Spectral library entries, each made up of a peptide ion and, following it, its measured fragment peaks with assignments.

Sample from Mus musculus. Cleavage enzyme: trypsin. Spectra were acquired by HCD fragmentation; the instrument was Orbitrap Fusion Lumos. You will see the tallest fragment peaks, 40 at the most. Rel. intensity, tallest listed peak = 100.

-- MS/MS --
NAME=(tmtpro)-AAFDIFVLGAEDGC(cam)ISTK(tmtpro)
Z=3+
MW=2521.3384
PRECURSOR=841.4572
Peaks
101.824=6
103.804=6
110.071=10
120.081=42 = immonium F
135.203=7
140.984=8
143.401=7
150.746=9
158.964=15
178.256=100
178.266=91
195.663=8
221.148=8
230.171=22
263.287=9
301.114=10
353.164=10
451.322=40 = y1
451.355=9
485.272=37 = y6(2+)
552.369=23 = y2
639.399=45 = y3
658.360=10
709.384=50 = b4
752.489=18 = y4
768.363=11
780.868=10
822.470=65 = b5
969.540=53 = b6
1068.606=23 = b7
1078.594=11
How sure: almost certain